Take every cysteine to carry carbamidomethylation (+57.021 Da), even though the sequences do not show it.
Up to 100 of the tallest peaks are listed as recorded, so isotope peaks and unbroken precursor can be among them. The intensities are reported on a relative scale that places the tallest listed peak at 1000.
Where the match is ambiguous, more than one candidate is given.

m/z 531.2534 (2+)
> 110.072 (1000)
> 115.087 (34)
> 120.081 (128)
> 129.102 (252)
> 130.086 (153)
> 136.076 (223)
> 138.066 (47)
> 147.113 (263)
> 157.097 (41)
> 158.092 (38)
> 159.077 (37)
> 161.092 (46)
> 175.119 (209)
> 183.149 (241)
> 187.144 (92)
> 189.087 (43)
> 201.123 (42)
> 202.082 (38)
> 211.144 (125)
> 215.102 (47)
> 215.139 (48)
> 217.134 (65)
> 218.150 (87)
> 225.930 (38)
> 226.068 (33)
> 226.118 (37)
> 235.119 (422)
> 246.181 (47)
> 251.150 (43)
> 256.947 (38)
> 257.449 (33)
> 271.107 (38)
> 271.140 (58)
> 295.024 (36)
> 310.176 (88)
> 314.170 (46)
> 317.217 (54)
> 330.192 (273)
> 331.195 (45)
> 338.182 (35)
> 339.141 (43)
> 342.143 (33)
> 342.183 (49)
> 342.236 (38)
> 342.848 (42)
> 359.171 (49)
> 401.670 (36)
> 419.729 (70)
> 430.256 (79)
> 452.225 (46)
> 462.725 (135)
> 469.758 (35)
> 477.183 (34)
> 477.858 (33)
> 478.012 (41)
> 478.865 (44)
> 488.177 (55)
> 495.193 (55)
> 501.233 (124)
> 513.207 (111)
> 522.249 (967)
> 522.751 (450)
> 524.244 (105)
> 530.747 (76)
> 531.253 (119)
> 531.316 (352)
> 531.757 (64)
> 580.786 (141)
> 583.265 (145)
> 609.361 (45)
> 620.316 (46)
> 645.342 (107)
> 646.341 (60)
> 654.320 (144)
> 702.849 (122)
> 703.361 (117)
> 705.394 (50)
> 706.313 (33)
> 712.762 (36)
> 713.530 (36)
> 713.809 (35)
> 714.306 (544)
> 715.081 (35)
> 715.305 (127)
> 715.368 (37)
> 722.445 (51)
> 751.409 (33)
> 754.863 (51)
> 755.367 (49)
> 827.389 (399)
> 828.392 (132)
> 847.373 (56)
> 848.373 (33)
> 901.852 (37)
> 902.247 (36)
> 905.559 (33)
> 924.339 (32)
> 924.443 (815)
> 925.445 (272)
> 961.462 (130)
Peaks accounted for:
* 110.072 = imm. H
* 136.076 = imm. Y
* 158.092 = y(1)-NH3
* 175.119 = y(1)
* 183.149 = int. PL-CO
* 211.144 = int. PL
* 235.119 = b(2)
* 330.192 = b(3)-H2O
* 331.195 = b(3)-H2O M+1
* 338.182 = y(2)
* 342.183 = int. PLM
* 452.225 = y(3)
* 462.725 = y(7)^2
* 522.249 = precursor-H2O^2
* 522.751 = precursor-H2O^2 M+1
* 531.253 = precursor^2
* 531.757 = precursor^2 M+1
* 583.265 = y(4)
* 706.313 = b(6)-H2O
* 714.306 = y(5)
* 715.305 = y(5) M+1
* 827.389 = y(6)
* 828.392 = y(6) M+1
* 924.443 = y(7)
* 925.445 = y(7) M+1
Peptide call: HPLMMNYR
Assignment confidence: 99%
Modifications: none | Elemental formula: C46H72N14O11S2 | Calculated monoisotopic mass: 1060.4946 Da | Matched intensity: 58% | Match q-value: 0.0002 | Source protein: Glycosyltransferase family 15 protein (A0A0F7SXZ0) | Location: 224-231 | Taxon: Phaffia rhodozyma | Order not fixed by the main ion series: none

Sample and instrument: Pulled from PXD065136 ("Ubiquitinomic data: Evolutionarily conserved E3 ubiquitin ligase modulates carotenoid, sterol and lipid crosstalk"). Taxonomy: Phaffia rhodozyma. Experimental condition: strain: CBS 6938; genotype: wild type; material: cells; time: 12 h culture; extract: K-ε-GG ubiquitin remnant peptide enrichment. The proteins had been digested by trypsin. Fragmentation was carried out by HCD, with Q Exactive HF-X as the instrument.